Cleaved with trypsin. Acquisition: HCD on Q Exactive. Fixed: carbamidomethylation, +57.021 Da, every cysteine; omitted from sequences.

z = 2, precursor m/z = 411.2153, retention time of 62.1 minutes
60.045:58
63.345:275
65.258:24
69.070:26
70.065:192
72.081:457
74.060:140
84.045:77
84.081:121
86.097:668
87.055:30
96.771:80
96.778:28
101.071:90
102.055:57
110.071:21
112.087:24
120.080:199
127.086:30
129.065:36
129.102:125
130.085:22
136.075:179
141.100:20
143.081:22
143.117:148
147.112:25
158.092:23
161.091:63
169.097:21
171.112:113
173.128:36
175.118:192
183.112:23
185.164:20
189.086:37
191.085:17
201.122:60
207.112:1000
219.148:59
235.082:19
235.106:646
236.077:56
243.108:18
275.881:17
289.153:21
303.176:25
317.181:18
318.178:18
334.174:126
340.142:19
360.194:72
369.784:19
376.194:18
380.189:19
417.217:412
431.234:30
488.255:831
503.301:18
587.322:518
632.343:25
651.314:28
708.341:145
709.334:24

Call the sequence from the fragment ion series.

The precursor's neutral mass is 820.416 Da, given m/z 411.2153 and charge 2+.

Stepping through the y ions from the C-terminus, beginning from water plus a proton (19.018):
y1 175.118: +156.100 = R
y2 303.176: +128.058 = Q
y3 360.194: +57.018 = G
y4 417.217: +57.023 = G
y5 488.255: +71.038 = A
y6 587.322: +99.067 = V
From the last y ion up to MH+: 234.10 = a gap, perhaps A + Y, or F + S, or H + P

We read the b series from the N-terminus, starting from a proton (1.007):
b2 235.106: +234.099 = a gap, perhaps A + Y, or F + S, or H + P
b3 334.174: +99.068 = V

Sequence with mass gaps: {234.099}VAGGQR.

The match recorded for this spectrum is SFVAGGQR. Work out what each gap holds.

SF weighs 234.100, for the gap of 234.099.
Total: 820.419 Da calculated, 820.416 Da from the precursor.

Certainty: 99%
Fragment matches: 60.045 (a1); 72.081 (imm V); 84.045 (imm Q-NH3); 101.071 (imm Q); 112.087 (imm R-NH3); 120.080 (imm F); 129.065 (int AG); 143.117 (int VA-CO); 158.092 (y1-NH3); 171.112 (int VA); 175.118 (y1); 207.112 (a2); 235.106 (b2); 243.108 (int GGQ); 303.176 (y2); 318.178 (int FVA); 334.174 (b3); 360.194 (y3); 417.217 (y4); 488.255 (y5); 587.322 (y6)